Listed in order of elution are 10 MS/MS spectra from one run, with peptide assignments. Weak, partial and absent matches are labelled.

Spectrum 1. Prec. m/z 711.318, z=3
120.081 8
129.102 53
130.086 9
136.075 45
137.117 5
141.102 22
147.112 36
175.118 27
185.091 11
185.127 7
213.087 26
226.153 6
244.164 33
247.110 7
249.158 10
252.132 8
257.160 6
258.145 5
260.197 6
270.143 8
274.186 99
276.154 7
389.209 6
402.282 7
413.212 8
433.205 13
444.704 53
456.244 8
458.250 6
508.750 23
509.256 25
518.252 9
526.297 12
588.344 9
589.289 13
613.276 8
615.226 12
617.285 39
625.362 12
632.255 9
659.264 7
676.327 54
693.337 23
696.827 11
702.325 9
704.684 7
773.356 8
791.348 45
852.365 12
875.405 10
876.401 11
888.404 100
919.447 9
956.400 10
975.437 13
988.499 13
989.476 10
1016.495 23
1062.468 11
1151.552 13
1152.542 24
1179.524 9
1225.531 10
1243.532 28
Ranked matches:
- FSVVYAKC[+57.0215]DSSPDSAEDVR [highly likely]
Fragment assignments: 175.118: y1+, 274.186: y2+, 389.209: y3+, 518.252: y4+, 589.289: y5+, 676.327: y6+, 791.348: y7+, 888.404: y8+, 444.704: y8++, 975.437: y9+, 1062.468: y10+, 257.160: y2-NH3+, 185.091: internal SP, 213.087: internal PD, 615.226: internal PDSAED, 120.081: imm F, 136.075: imm Y

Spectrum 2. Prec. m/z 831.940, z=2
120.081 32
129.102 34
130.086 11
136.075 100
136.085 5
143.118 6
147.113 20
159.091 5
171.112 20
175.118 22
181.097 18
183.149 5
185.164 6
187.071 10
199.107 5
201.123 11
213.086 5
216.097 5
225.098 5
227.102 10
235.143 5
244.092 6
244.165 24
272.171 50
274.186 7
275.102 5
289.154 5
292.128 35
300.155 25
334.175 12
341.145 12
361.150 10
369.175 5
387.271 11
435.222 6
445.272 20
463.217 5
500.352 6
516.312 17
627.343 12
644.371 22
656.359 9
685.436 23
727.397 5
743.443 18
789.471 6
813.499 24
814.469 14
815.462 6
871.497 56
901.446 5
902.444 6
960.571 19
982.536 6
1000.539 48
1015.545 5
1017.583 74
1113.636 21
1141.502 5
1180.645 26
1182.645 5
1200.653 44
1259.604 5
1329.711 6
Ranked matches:
- GIYQ[+0.9840]SLEGAVQAGQLK [highly likely]
- GIYQSLEGAVQAGQLK via the M+1 peak [less likely]
Fragment assignments (top candidate): 147.113: y1+, 445.272: y4+, 516.312: y5+, 644.371: y6+, 743.443: y7+, 814.469: y8+, 871.497: y9+, 1000.539: y10+, 1200.653: y12+, 171.112: b2+, 334.175: b3+, 463.217: b4+, 129.102: y1-H2O+, 130.086: y1-NH3+, 627.343: y6-NH3+, 982.536: y10-H2O+, 1182.645: y12-H2O+, 143.118: a2+, 435.222: a4+, 187.071: internal EG, 201.123: internal SL, 300.155: internal LEG, 136.075: imm Y

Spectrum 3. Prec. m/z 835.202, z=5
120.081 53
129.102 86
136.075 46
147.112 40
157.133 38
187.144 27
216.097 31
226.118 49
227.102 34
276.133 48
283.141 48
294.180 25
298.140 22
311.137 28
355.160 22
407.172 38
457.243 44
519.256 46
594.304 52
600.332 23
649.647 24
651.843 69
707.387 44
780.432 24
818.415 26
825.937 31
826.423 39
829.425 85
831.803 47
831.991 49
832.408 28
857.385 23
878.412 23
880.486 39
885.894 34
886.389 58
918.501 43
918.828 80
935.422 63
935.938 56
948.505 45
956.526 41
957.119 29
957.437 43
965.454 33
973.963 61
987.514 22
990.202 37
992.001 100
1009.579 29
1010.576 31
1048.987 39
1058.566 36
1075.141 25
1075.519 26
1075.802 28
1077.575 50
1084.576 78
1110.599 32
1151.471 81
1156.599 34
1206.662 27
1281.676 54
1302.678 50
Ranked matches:
- NTVHDQEHIMEHLEGVINKPEAEMSPQELQLHYFK via the M+1 peak [more likely than not]
- NTVHDQEHIMEHLEGVIN[+0.9840]KPEAEMSPQELQLHYFK [less likely]
Fragment assignments (top candidate): 147.112: y1+, 294.180: y2+, 457.243: y3+, 594.304: y4+, 707.387: y5+, 1077.575: y8+, 1302.678: y10+, 651.843: y10++, 973.963: y16++, 649.647: y16+++, 216.097: b2+, 857.385: b14++, 885.894: b15++, 935.422: b16++, 1048.987: b18++, 957.119: b25+++, 129.102: y1-H2O+, 818.415: y6-NH3+, 965.454: y16-NH3++, 298.140: b3-NH3+, 355.160: internal PQE, 120.081: imm F, 136.075: imm Y, 886.389: b15++ 13C

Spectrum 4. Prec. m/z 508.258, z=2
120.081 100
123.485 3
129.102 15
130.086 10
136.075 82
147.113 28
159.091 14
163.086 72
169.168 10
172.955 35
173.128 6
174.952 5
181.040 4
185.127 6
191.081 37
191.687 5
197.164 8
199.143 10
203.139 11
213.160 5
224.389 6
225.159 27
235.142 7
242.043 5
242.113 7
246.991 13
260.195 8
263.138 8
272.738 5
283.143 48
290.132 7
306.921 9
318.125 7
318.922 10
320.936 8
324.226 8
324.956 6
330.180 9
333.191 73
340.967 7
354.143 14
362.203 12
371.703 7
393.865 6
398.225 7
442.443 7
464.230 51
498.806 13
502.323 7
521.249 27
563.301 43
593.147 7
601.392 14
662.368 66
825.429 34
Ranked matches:
- [+43.0058]-FYVVMWK [almost certain]
Fragment assignments: 147.113: y1+, 333.191: y2+, 464.230: y3+, 563.301: y4+, 662.368: y5+, 825.429: y6+, 191.081: b1+, 354.143: b2+, 129.102: y1-H2O+, 130.086: y1-NH3+, 163.086: a1+, 199.143: internal VV, 235.142: internal YV-CO, 263.138: internal YV, 290.132: internal MW-CO, 318.125: internal MW, 120.081: imm F, 136.075: imm Y, 159.091: imm W

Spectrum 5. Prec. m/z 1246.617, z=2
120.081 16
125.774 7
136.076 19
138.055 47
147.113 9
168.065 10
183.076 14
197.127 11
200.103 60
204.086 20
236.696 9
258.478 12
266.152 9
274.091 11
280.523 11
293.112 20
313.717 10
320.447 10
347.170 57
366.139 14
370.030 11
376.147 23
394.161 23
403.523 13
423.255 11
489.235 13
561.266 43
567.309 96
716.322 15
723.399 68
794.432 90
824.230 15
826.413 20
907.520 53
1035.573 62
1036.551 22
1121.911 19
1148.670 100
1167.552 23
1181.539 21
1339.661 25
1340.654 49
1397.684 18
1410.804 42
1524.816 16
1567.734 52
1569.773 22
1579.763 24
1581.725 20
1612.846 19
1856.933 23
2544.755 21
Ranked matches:
- YETLEEDSNYVLQLAGVGSYLK via the M+1 peak [more likely than not]
- YETLEEDSN[+0.9840]YVLQLAGVGSYLK [less likely]
Fragment assignments (top candidate): 147.113: y1+, 423.255: y3+, 567.309: y5+, 723.399: y7+, 794.432: y8+, 907.520: y9+, 1035.573: y10+, 1148.670: y11+, 1410.804: y13+, 1524.816: y14+, 293.112: b2+, 394.161: b3+, 376.147: b3-H2O+, 489.235: b4-H2O+, 136.076: imm Y

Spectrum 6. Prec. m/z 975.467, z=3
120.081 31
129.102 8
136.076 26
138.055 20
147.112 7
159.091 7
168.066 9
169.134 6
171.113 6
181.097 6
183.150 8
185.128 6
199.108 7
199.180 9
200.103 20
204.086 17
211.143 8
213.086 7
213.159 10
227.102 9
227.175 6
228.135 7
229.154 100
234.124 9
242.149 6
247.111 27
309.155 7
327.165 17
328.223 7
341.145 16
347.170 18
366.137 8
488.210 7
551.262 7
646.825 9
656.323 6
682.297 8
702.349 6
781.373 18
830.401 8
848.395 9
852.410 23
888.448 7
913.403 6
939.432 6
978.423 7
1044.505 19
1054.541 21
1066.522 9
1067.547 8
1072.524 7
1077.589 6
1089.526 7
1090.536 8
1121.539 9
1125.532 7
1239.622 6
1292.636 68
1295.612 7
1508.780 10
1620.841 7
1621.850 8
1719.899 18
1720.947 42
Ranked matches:
- NFPDQFVQITDPTQPETIAVMSWMK via the M+1 peak [more likely than not]
- NFPDQFVQITDPTQ[+0.9840]PETIAVMSWMK [less likely]
- NFPDQFVQ[+0.9840]ITDPTQPETIAVMSWMK [less likely]
Fragment assignments (top candidate): 147.112: y1+, 551.262: y4+, 682.297: y5+, 781.373: y6+, 852.410: y7+, 1066.522: y9+, 1292.636: y11+, 646.825: y11++, 848.395: b7+, 1089.526: b9+, 129.102: y1-H2O+, 702.349: y12-NH3++, 1072.524: b9-NH3+, 234.124: a2+, 309.155: internal PTQ-H2O, 327.165: internal PTQ, 341.145: internal PDQ, 488.210: internal FPDQ, 120.081: imm F, 159.091: imm W, 1090.536: b9+ 13C

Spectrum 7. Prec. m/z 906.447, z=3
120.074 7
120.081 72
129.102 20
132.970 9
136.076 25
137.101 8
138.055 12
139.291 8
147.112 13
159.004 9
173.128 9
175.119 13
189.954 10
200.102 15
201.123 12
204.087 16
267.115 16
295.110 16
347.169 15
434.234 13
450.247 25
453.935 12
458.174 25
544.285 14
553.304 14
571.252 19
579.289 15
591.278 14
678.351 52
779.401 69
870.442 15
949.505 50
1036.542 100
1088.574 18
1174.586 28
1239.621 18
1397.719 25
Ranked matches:
- YMYLLPYTEFFGGVSGLTVEQFR [highly likely]
Fragment assignments: 175.119: y1+, 450.247: y3+, 579.289: y4+, 678.351: y5+, 779.401: y6+, 949.505: y8+, 1036.542: y9+, 295.110: b2+, 458.174: b3+, 571.252: b4+, 267.115: a2+, 173.128: internal TV-CO, 201.123: internal TV, 120.081: imm F, 136.076: imm Y

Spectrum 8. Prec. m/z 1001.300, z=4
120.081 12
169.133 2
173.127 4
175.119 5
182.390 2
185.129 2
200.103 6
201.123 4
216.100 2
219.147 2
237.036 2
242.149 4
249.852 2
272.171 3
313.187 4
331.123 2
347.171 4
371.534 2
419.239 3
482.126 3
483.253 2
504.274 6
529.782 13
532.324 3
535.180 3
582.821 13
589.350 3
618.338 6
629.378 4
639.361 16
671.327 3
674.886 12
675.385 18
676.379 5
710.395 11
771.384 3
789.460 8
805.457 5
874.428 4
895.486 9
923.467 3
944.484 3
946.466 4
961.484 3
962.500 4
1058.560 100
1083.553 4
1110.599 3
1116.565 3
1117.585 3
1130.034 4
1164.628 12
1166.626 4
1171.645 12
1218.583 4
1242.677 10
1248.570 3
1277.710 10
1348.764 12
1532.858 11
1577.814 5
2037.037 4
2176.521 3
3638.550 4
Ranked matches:
- IAQLRPEDLAGLAALQELDVSNLSLQALPGDLSGLFPR via the M+1 peak [highly likely]
Fragment assignments: 175.119: y1+, 272.171: y2+, 419.239: y3+, 532.324: y4+, 589.350: y5+, 676.379: y6+, 789.460: y7+, 1058.560: y10+, 529.782: y10++, 1171.645: y11+, 1242.677: y12+, 185.129: b2+, 313.187: b3+, 1164.628: b11+, 582.821: b11++, 1277.710: b12+, 639.361: b12++, 1348.764: b13+, 674.886: b13++, 710.395: b14++, 1532.858: b15+, 895.486: b17++, 944.484: y9-NH3+, 173.127: internal LS-CO, 200.103: internal AQ, 201.123: internal LS, 242.149: internal QL, 120.081: imm F, 675.385: b13++ 13C

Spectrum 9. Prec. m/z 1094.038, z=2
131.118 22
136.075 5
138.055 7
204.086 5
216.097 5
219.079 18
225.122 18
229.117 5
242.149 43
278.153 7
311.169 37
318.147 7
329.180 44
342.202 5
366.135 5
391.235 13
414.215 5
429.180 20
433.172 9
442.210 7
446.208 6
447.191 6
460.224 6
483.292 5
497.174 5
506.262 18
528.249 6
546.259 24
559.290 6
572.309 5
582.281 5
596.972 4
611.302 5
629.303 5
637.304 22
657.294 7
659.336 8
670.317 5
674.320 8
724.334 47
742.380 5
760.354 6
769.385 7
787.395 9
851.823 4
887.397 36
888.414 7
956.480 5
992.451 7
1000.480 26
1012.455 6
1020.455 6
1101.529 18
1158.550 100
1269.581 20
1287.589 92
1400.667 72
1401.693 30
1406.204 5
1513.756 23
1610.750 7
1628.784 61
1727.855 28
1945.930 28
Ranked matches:
- LQSMVDLLEGTLYSMDLMK [almost certain]
Fragment assignments: 278.153: y2+, 391.235: y3+, 506.262: y4+, 637.304: y5+, 724.334: y6+, 887.397: y7+, 1000.480: y8+, 1101.529: y9+, 1158.550: y10+, 1287.589: y11+, 1400.667: y12+, 1513.756: y13+, 1628.784: y14+, 1727.855: y15+, 1945.930: y17+, 242.149: b2+, 329.180: b3+, 460.224: b4+, 559.290: b5+, 674.320: b6+, 787.395: b7+, 1269.581: y11-H2O+, 225.122: b2-NH3+, 311.169: b3-H2O+, 442.210: b4-H2O+, 657.294: b6-NH3+, 769.385: b7-H2O+, 216.097: internal QS, 219.079: internal SM, 229.117: internal DL, 318.147: internal SMV, 342.202: internal DLL, 433.172: internal SMVD, 446.208: internal QSMV, 447.191: internal SMDL, 136.075: imm Y

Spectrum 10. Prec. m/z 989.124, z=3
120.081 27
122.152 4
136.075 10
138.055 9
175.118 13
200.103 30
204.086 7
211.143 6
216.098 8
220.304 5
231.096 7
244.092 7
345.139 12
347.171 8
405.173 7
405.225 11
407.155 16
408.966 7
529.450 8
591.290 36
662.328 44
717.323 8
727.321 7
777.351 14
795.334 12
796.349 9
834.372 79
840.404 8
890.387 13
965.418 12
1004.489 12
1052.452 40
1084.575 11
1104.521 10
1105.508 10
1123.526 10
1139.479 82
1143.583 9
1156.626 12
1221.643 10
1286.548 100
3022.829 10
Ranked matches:
- YDQATDTILTVTENIFSSMGDAGEMVR via the M+1 peak [highly likely]
Fragment assignments: 175.118: y1+, 405.225: y3+, 591.290: y5+, 662.328: y6+, 777.351: y7+, 834.372: y8+, 965.418: y9+, 1052.452: y10+, 1139.479: y11+, 1286.548: y12+, 407.155: b3+, 890.387: b8-H2O+, 1104.521: b10-H2O+, 1105.508: b10-NH3+, 200.103: internal QA, 216.098: internal DQ-CO, 231.096: internal TE, 244.092: internal DQ, 345.139: internal TEN, 120.081: imm F, 136.075: imm Y

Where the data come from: The sample was taken from Homo sapiens. The study compares the secreted proteins (secretome) of parental MDA-MB-231 breast cancer cells and a bone-tropic subclone (1833). Both were grown under normoxia or hypoxia for 24 h. Conditioned media were analysed by label-free proteomics (two repeats) and by SILAC with standard and reverse labelling (two repeats). Protein cleavage by trypsin. Spectra were acquired by HCD fragmentation.